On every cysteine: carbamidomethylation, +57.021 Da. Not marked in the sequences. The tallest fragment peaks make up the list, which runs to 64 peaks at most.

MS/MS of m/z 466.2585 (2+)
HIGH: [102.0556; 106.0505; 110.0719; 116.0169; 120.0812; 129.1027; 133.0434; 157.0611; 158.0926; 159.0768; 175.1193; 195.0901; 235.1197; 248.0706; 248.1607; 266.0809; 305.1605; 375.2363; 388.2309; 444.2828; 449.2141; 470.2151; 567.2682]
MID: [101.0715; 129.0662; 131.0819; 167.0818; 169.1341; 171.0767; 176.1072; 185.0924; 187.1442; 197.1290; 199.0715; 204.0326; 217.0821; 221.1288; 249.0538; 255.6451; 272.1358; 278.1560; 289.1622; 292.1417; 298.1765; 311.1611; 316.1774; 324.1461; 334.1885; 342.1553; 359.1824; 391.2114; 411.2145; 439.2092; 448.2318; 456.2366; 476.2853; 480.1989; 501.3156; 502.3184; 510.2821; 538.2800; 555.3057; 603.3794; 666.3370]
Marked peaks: 102.0556 is E immonium, 129.1027 is y1-H2O+, 131.0819 is a2+, 159.0768 is b2+, 248.1607 is y2+, 444.2828 is y4+, 567.2682 is b6-H2O+, 666.3370 is b7-H2O+
Best candidate: TGESLPVTK - 25%; or TGESIPVTK - 5%
Neutral mass: 930.502 Da

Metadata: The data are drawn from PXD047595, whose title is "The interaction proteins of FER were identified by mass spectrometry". The sample derives from Arabidopsis thaliana. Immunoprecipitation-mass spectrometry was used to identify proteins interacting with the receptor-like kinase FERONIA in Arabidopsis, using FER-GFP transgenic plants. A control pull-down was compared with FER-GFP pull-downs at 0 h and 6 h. Digestion enzyme: trypsin. Acquisition: HCD on Q Exactive Plus.